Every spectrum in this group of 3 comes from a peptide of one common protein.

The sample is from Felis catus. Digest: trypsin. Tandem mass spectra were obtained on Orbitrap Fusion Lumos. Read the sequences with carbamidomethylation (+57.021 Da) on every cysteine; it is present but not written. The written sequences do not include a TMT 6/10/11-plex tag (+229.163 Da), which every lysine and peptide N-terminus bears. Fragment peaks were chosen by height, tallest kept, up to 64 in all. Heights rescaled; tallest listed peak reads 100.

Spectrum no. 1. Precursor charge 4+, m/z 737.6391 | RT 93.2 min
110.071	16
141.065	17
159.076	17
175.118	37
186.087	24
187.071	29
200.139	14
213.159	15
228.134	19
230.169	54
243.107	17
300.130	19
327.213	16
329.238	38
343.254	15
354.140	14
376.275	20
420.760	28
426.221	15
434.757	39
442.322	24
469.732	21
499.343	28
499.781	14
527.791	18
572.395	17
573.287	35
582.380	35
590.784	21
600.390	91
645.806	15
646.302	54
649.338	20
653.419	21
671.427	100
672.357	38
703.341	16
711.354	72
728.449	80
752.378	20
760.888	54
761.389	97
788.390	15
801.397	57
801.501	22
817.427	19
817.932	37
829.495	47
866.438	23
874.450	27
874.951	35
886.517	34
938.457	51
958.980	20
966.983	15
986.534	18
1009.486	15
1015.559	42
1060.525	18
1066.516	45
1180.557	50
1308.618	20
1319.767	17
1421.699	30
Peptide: VLGTAGTGEGQNIVLQNGAHEVFNHR
Match confidence: high
Identified fragments: b5+ (671.427); y13++ iso1 (761.389); b4+ (600.390); b6+ (728.449); y12++ (711.354); y6+ (801.397); y13++ (760.888); cleaved tag (230.169); y11-NH3++ (646.302); y7+ (938.457); y10+ (1180.557); b7+ (829.495); y9+ (1066.516); b9+ (1015.559); y5+ (672.357); b1+ (329.238); y1+ (175.118); y4+ (573.287); y15++ iso1 (874.951); b4-H2O+ (582.380); b8+ (886.517); y12+ (1421.699); int GE (187.071); b3+ (499.343); y15++ (874.450); b2+ (442.322); int GQ (186.087); a7+ (801.501); y10++ (590.784); y7++ (469.732); b5-H2O+ (653.419); y11+ (1308.618); y13-NH3++ (752.378); int GQN (300.130); y14++ (817.427); int NI (228.134); int QN (243.107); int GT (159.076); a4+ (572.395); int GT-H2O (141.065); immonium H (110.071); y17++ (966.983); y11-H2O++ (645.806); y3+ (426.221); y8+ (1009.486); int IV (213.159); int NI-CO (200.139)

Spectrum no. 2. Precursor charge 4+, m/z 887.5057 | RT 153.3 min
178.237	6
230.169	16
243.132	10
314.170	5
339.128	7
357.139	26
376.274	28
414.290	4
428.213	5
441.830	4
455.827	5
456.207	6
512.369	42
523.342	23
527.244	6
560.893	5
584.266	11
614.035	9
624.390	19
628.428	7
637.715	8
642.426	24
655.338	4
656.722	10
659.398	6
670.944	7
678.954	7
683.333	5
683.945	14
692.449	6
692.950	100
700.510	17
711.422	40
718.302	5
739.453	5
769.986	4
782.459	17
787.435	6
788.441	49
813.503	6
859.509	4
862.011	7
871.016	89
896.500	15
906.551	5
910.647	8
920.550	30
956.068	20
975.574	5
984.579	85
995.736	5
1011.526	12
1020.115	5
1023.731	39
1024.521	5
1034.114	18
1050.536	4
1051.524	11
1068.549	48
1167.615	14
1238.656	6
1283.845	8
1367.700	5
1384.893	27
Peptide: IKPLLPYTPGSDVAGVIEAVGDNASTFK
Match confidence: high
Identified fragments: b8++ (692.950); b12++ (871.016); b15++ (984.579); y8+ (1068.549); b5++ (512.369); y4+ (711.422); b5+ (1023.731); b13++ (920.550); y1+ (376.274); b8+ (1384.893); int PGSD (357.139); b7++ (642.426); y2+ (523.342); b14++ (956.068); y3+ (624.390); b16++ (1034.114); y5+ (782.459); b2+ (700.510); cleaved tag (230.169); y6+ (896.500); b8-H2O++ (683.945); y9+ (1167.615); y7+ (1011.526); y8-NH3+ (1051.524); int IE (243.132); b4+ (910.647); b7+ (1283.845); b12-H2O++ (862.011); int PGSDVA (527.244); y10+ (1238.656); int PGSDV (456.207); b11++ (813.503); y11+ (1367.700); a5+ (995.736); b4++ (455.827); int IEA (314.170); b6++ (560.893); b15-H2O++ (975.574); y19-H2O++ (1024.521); b10++ (769.986); y8-H2O+ (1050.536)

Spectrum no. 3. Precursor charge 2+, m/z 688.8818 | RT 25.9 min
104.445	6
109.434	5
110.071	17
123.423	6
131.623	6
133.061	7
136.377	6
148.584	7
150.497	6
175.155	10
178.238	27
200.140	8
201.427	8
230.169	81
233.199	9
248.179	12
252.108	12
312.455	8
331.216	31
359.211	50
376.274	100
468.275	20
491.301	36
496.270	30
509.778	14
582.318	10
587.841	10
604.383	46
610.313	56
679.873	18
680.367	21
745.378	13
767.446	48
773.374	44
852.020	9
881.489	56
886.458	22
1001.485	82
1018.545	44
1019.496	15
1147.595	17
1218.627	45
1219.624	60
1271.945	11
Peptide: EHNYIDK
Match confidence: high
Identified fragments: y1+ (376.274); b6+ (1001.485); cleaved tag (230.169); y5+ (881.489); b3+ (610.313); b1+ (359.211); y4+ (767.446); y3+ (604.383); b4+ (773.374); y6+ (1018.545); y2+ (491.301); a1+ (331.216); b2+ (496.270); b5+ (886.458); p-NH3++ (680.367); a2+ (468.275); p-H2O++ (679.873); immonium H (110.071); y6++ (509.778); a4+ (745.378); int HN (252.108); a3+ (582.318)

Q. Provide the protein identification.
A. Enoyl reductase (ER) domain-containing protein (CRYZ, A0ABI7XTE9).

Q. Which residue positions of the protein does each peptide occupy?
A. IKPLLPYTPGSDVAGVIEAVGDNASTFK (82-109), VLGTAGTGEGQNIVLQNGAHEVFNHR (197-222), EHNYIDK (223-229).

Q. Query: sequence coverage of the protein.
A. The peptides cover 61 of the 351 residues, i.e. 17%.